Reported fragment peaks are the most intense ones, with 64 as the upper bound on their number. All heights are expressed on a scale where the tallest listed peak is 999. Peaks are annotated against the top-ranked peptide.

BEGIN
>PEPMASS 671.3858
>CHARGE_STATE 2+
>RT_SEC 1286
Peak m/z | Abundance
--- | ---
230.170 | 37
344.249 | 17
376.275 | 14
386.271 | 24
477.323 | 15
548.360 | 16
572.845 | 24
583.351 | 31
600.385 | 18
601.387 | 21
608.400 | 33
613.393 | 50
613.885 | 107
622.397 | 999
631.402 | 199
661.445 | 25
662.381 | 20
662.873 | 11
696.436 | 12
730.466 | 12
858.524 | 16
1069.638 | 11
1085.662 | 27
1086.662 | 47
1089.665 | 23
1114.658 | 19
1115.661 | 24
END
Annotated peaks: 230.17 [cleaved tag]; 376.28 [y1]; 386.27 [b1]; 477.32 [y2]; 548.36 [y3]; 583.35 [b3-H3PO4]; 622.40 [p-H3PO4 2+]; 661.45 [y4]; 662.38 [p-H2O 2+]; 662.87 [p-NH3 2+]; 696.44 [b4-H3PO4]; 730.47 [y5-H3PO4]; 858.52 [y6-H3PO4]
Candidate: [+229.1629]-RQS[+79.9663]LATK[+229.1629] (confidence 0.99)
Formula: C49[13C]8H103N14[15N]2O18P
Precursor mass error: -0.9 ppm
Organism: Mus musculus
Order not shown by the fragments: Q2-S3

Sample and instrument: Sample: Mus musculus. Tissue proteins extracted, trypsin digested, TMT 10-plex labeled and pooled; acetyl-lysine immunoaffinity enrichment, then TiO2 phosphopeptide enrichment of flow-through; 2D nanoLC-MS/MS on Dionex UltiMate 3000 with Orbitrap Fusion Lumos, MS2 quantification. Sample details: strain: C57BL/6J; material: quadriceps muscle; extract: TiO2 phosphopeptide enrichment (acetyl-lysine flow-through); sex: female; mixed groups: young, aged, aged + Corylin, pooled reference. The peptides come from proteins digested with trypsin. The mass spectrometer used for acquisition was Orbitrap Fusion Lumos.